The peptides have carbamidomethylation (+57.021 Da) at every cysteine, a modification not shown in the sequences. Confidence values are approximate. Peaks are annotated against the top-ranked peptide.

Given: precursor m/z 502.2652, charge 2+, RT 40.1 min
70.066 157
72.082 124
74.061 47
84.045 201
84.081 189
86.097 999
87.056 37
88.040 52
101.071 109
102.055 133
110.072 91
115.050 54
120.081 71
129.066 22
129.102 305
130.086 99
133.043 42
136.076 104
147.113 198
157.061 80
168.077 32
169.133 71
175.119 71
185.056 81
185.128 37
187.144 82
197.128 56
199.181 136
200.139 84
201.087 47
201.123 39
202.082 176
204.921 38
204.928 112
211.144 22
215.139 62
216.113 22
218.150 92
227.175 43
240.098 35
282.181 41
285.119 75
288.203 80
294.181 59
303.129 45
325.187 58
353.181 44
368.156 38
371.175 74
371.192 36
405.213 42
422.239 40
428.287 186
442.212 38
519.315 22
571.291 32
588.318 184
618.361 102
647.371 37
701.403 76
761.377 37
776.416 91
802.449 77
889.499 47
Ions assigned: y1 = 147.11; y2 = 218.15; y4 = 428.29; y5 = 588.32; y6 = 701.40; y7 = 802.45; b2 = 202.08; b3 = 303.13; y1-H2O = 129.10; y1-NH3 = 130.09; y2-H2O = 200.14; y2-NH3 = 201.12; y5-NH3 = 571.29; b2-NH3 = 185.06; b3-H2O = 285.12; int LA = 185.13; int TI-CO = 187.14; int TI-H2O = 197.13; int PL = 211.14; int TI = 215.14; int PLA = 282.18; int ICP = 371.18; int CPLA = 442.21; immonium P = 70.07; immonium T = 74.06; immonium K-NH3 = 84.08; immonium L/I = 86.10; immonium N = 87.06; immonium C(cam) = 133.04
Assignment: SNTICPLAK, probability 99%
Mods: only the fixed ones
Precursor neutral mass: 1002.516 Da
Peptide ends: one end was not made by the enzyme
Order not fixed by the main ion series: S1-N2, P6-L7

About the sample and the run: Enzymatic digestion was performed using trypsin. Measurements were performed with Q Exactive as the instrument.